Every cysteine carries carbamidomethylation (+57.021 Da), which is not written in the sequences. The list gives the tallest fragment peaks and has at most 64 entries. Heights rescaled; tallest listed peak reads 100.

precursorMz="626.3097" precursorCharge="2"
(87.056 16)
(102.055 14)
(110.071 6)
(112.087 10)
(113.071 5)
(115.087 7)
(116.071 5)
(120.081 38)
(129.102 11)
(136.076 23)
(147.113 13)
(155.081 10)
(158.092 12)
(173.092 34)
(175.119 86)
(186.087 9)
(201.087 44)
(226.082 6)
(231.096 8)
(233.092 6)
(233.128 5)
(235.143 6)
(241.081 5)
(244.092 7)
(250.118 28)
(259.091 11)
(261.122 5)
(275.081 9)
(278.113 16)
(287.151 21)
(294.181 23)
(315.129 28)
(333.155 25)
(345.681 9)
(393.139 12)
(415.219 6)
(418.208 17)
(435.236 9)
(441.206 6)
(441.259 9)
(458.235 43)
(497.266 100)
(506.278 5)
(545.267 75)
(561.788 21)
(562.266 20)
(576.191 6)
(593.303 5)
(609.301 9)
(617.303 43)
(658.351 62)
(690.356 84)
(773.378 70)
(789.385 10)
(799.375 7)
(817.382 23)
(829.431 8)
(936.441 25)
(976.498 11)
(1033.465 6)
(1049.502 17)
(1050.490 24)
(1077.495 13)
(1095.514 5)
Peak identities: 102.055 [a1], 112.087 [imm. R-NH3], 120.081 [imm. F], 136.076 [imm. Y], 158.092 [y1-NH3], 175.119 [y1], 231.096 [a2], 233.128 [int(PY-CO)], 241.081 [b2-H2O], 259.091 [b2], 261.122 [int(PY)], 345.681 [y6 2+], 415.219 [y7-NH3 2+], 418.208 [y3-NH3], 435.236 [y3], 497.266 [y8 2+], 561.788 [y9 2+], 562.266 [b4], 593.303 [y5], 617.303 [p-H2O 2+], 690.356 [y6], 789.385 [a7], 799.375 [b7-H2O], 817.382 [b7], 829.431 [y7-NH3], 976.498 [y8-NH3], 1049.502 [a9], 1077.495 [b9]
Suggested sequence: EEFRPSAPYR - secure
Mods: none | Cleavages seen: 6 of 9 | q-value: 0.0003 | Protein match: 4-aminobutyrate aminotransferase, mitochondrial (Abat, P61922)
Likely also present: AENYDISPADR/2 at m/z 625.78, with 201.087 [b2], 315.129 [b3], 458.235 [y4], 545.267 [y5], 658.351 [y6], 773.378 [y7], 936.441 [y8], 1050.490 [y9]

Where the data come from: Taxonomy: Mus musculus. Recorded for this sample: genotype: wild type. The enzyme used for digestion was trypsin. Fragment spectra were generated by HCD and measured on Q Exactive Plus.